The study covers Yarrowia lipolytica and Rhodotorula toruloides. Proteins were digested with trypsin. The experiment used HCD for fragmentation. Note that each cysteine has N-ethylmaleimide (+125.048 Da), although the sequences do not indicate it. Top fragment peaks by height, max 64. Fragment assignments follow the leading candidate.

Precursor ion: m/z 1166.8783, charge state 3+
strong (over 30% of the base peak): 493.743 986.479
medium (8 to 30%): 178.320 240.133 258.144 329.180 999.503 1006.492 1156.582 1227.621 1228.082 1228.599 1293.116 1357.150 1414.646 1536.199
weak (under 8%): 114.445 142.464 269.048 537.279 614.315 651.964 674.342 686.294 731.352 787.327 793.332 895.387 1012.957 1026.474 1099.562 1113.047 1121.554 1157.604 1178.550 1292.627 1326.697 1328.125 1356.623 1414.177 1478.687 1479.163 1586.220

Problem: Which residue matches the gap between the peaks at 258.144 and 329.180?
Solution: gap=71.036; residue=alanine (A); residue mass=71.037

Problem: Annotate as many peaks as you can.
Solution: y9 986.479, y9 2+ 493.743, y20 2+ 1006.492, b4 329.180, b3-H2O 240.133, y11 1156.582, y12 1227.621, y30 2+ 1536.199, b3 258.144, y24 2+ 1228.082, y13 1326.697, y27 2+ 1356.623, y28 2+ 1414.177, y25 2+ 1292.627, y23 2+ 1178.550, y12 2+ 614.315, y10 1099.562, y29 2+ 1478.687, y5 674.342, y26 2+ 1328.125, y4 537.279, y6 731.352

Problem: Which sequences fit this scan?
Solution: GSIAVDEDGAEVDQTPVTDTGDVAGIPSAGHFSQR
Match probability: 99%

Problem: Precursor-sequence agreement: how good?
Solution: The error is -1.5 ppm relative to the theoretical m/z of 1166.8800.

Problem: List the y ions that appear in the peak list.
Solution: y4, y5, y6, y9, y10, y11, y12, y13, y20, y23, y24, y25, y26, y27, y28, y29 and y30.

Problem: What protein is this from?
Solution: Glycosyl transferase family 64 domain-domain containing protein (FGENESH: predicted gene_2.127, A0A0K3C8W7, Rhodotorula toruloides), residues 279 to 313.

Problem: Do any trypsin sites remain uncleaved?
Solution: No site was missed.